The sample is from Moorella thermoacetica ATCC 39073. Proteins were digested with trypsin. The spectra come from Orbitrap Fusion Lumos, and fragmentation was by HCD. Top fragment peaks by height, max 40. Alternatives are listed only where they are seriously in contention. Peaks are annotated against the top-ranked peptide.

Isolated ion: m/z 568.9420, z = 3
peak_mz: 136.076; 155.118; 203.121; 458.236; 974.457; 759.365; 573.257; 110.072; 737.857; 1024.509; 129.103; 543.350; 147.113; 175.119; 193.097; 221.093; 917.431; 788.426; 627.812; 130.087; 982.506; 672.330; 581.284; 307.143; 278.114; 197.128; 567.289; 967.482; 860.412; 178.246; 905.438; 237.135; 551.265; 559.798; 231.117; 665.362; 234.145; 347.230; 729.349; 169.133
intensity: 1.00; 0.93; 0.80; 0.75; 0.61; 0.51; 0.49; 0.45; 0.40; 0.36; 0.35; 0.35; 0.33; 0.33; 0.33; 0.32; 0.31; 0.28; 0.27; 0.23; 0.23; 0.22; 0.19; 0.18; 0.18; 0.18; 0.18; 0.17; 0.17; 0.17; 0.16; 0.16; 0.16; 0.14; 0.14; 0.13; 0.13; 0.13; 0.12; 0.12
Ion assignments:
147.113,y1 +K
788.426,y7
982.506,y9 +GH
627.812,y12++ +GSQ
737.857,y14++ +GY
231.117,b2 +VM
129.103,y1-H2O
130.087,y1-NH3
729.349,y14-NH3++
203.121,a2
278.114,int. GYG
110.072,imm H
136.076,imm Y
Peptide candidates:
1. VMGYGSQGHSQAQNLK, 0.90
Modifications: none
Calculated mass: 1703.8050 Da
Precursor error: -0.5 ppm
Bond coverage: 5 of 15
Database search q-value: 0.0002
Neutral mass: 1703.804 Da